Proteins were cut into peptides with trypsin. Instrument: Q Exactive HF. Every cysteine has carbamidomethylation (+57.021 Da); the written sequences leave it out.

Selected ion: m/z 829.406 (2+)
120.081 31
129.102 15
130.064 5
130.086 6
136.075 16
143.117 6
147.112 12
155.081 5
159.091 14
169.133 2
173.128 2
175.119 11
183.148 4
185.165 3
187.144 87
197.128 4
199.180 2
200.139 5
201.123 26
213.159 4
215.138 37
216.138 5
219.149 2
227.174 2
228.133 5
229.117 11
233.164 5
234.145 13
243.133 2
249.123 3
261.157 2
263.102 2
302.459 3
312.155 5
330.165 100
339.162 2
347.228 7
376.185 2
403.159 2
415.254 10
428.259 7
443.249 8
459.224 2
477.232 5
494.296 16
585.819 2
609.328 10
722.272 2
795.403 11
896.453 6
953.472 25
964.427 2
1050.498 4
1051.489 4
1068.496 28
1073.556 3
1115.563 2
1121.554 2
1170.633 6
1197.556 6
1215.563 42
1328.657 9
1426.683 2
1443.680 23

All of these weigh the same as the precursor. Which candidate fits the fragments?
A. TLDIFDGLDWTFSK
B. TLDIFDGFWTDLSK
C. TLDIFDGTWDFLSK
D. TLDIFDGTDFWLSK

Answer: C

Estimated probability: 0.99
Fragment matches: [(120.081, "Imm-F"), (129.102, "y1-H2O+"), (130.086, "y1-NH3+"), (147.112, "y1+"), (159.091, "Imm-W"), (173.128, "internal LS-CO"), (187.144, "a2+"), (197.128, "b2-H2O+"), (201.123, "internal LS"), (215.138, "b2+"), (229.117, "internal LD"), (233.164, "internal IF-CO"), (234.145, "y2+"), (261.157, "internal IF"), (263.102, "internal FD"), (312.155, "b3-H2O+"), (330.165, "b3+"), (347.228, "y3+"), (376.185, "internal DIF"), (403.159, "internal TWD"), (415.254, "a4+"), (443.249, "b4+"), (477.232, "y8++"), (494.296, "y4+"), (609.328, "y5+"), (795.403, "y6+"), (896.453, "y7+"), (953.472, "y8+"), (1050.498, "y9-H2O+"), (1068.496, "y9+"), (1197.556, "y10-H2O+"), (1215.563, "y10+"), (1328.657, "y11+"), (1443.680, "y12+")]